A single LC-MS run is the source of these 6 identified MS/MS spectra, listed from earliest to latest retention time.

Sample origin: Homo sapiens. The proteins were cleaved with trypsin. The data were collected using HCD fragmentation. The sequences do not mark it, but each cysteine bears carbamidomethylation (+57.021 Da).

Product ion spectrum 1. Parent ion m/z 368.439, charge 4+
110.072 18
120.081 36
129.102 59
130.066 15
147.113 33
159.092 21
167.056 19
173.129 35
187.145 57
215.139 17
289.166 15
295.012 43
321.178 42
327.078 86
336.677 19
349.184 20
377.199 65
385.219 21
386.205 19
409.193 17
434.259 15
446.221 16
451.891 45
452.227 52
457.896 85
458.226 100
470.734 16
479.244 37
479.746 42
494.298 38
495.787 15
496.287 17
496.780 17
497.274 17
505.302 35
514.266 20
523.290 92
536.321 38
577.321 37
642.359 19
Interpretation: VREEWEHAISSK
Posterior probability: 0.99
Could also be: n/a
Modifications: none
Intensity explained: 48%
From protein: E3 ubiquitin-protein ligase MYCBP2 (MYCBP2, O75592)
Protein positions: 3984-3995
Order not shown by the fragments: R2-E3
What each peak is: 147.113 (y1), 321.178 (y3), 434.259 (y4), 505.302 (y5), 642.359 (y6), 386.205 (y7++), 479.244 (y8++), 457.896 (y11+++), 385.219 (b3), 514.266 (b4), 129.102 (y1-H2O), 377.199 (y7-H2O++), 470.734 (y8-NH3++), 120.081 (b2-NH3++), 110.072 (Imm-H), 159.092 (Imm-W), 458.226 (y11+++ isotope), 479.746 (y8++ isotope)

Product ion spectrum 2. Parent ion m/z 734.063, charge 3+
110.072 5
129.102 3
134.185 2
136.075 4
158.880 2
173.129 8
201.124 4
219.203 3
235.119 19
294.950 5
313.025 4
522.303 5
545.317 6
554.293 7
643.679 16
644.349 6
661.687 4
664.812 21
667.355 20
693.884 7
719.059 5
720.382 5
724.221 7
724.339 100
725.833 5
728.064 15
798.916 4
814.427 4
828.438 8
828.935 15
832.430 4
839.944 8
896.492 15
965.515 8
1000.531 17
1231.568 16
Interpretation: TVAHLNTLKDRHPGDLWAR
Posterior probability: 0.90
Could also be: n/a
Modifications: none
Intensity explained: 41%
From protein: PiggyBac transposable element-derived protein 1 (PGBD1, Q96JS3)
Protein positions: 307-325
Order not shown by the fragments: T1-V2, N6-D10, R11-H12, P13-D15, L16-R19
What each peak is: 545.317 (y4), 814.427 (y7), 554.293 (y9++), 839.944 (y14++), 896.492 (y15++), 643.679 (y16+++), 1000.531 (y17++), 667.355 (y17+++), 201.124 (b2), 522.303 (b5), 693.884 (b12++), 828.438 (b15++), 173.129 (a2), 728.064 (prec-H2O+++), 110.072 (Imm-H), 828.935 (b15++ isotope)

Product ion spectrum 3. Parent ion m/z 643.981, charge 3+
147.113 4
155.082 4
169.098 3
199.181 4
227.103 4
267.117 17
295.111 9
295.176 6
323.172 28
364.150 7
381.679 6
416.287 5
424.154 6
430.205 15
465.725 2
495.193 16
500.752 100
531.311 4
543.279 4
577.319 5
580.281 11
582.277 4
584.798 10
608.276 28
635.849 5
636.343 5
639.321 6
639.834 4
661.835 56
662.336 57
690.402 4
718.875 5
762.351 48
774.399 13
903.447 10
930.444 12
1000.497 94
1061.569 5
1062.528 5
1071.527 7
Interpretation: MYEALPGPAPENEDGLVK
Posterior probability: 0.99
Could also be: n/a
Modifications: none
Intensity explained: 87%
From protein: PiggyBac transposable element-derived protein 1 (PGBD1, Q96JS3)
Protein positions: 1-18
Order not shown by the fragments: M1-Y2, P6-G7, N12-E13, G15-V17
What each peak is: 147.113 (y1), 416.287 (y4), 531.311 (y5), 774.399 (y7), 903.447 (y8), 1000.497 (y9), 500.752 (y9++), 1071.527 (y10), 584.798 (y11++), 661.835 (y13++), 295.111 (b2), 424.154 (b3), 495.193 (b4), 608.276 (b5), 762.351 (b7), 930.444 (b9), 267.117 (a2), 580.281 (a5), 155.082 (int PG), 169.098 (int PA), 227.103 (int PE), 323.172 (int PGPA), 364.150 (int YEA), 662.336 (y13++ isotope)

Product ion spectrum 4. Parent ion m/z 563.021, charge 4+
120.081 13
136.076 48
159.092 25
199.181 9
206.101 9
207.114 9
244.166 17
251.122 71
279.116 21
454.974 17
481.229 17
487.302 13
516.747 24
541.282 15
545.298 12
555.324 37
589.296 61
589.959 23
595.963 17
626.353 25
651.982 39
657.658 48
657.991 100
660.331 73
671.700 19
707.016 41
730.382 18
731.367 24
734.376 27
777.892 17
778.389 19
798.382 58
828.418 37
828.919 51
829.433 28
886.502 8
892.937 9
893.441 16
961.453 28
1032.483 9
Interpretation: MFWETSPDSHHHLVADAIR
Posterior probability: 0.90
Could also be: n/a
Modifications: none
Intensity explained: 39%
From protein: PiggyBac transposable element-derived protein 2 (PGBD2, Q6P3X8)
Protein positions: 199-217
Order not shown by the fragments: M1-F2, P7-R19
What each peak is: 734.376 (y13++), 777.892 (y14++), 828.418 (y15++), 892.937 (y16++), 657.658 (y17+++), 279.116 (b2), 251.122 (a2), 120.081 (Imm-F), 159.092 (Imm-W), 657.991 (y17+++ isotope), 778.389 (y14++ isotope), 828.919 (y15++ isotope), 893.441 (y16++ isotope)

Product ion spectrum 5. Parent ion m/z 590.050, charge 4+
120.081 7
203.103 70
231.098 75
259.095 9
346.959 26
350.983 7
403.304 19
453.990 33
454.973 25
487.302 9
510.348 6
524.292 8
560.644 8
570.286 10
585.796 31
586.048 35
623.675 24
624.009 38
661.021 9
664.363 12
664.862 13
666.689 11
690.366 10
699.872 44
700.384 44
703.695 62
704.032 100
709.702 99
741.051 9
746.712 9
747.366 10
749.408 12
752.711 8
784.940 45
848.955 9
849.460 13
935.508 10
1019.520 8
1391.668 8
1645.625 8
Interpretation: TEEETAQAVAAEKWSHLSLTR
Posterior probability: 0.90
Could also be: n/a
Modifications: none
Intensity explained: 55%
From protein: PiggyBac transposable element-derived protein 1 (PGBD1, Q96JS3)
Protein positions: 219-239
Order not shown by the fragments: T5-A6, A11-R21
What each peak is: 664.363 (y11++), 699.872 (y12++), 749.408 (y13++), 784.940 (y14++), 848.955 (y15++), 623.675 (y17+++), 666.689 (y18+++), 709.702 (y19+++), 752.711 (y20+++), 231.098 (b2), 203.103 (a2), 585.796 (prec-NH3++++), 259.095 (int EE), 586.048 (prec-NH3++++ isotope), 624.009 (y17+++ isotope), 664.862 (y11++ isotope), 849.460 (y15++ isotope)

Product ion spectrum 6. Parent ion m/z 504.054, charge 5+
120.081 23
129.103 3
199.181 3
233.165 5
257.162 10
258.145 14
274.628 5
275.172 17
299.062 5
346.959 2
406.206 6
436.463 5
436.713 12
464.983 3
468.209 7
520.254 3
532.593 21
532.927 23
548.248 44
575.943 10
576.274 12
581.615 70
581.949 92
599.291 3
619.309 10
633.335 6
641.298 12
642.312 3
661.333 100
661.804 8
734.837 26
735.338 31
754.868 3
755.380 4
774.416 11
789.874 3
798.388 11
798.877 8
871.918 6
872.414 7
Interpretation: DRFELIFSNLHFADNGHLDQK
Posterior probability: 0.90
Could also be: n/a
Modifications: none
Intensity explained: 77%
From protein: PiggyBac transposable element-derived protein 1 (PGBD1, Q96JS3)
Protein positions: 496-516
Order not shown by the fragments: D1-E4, N9-L10, H11-D14, N15-D19, Q20-K21
What each peak is: 275.172 (y2), 406.206 (y7++), 641.298 (y11++), 754.868 (y13++), 798.388 (y14++), 532.593 (y14+++), 871.918 (y15++), 581.615 (y15+++), 619.309 (y16+++), 548.248 (b4), 274.628 (b4++), 661.333 (b5), 774.416 (b6), 129.103 (y1-H2O), 257.162 (y2-H2O), 258.145 (y2-NH3), 789.874 (y14-NH3++), 520.254 (a4), 633.335 (a5), 120.081 (Imm-F), 532.927 (y14+++ isotope), 581.949 (y15+++ isotope), 872.414 (y15++ isotope)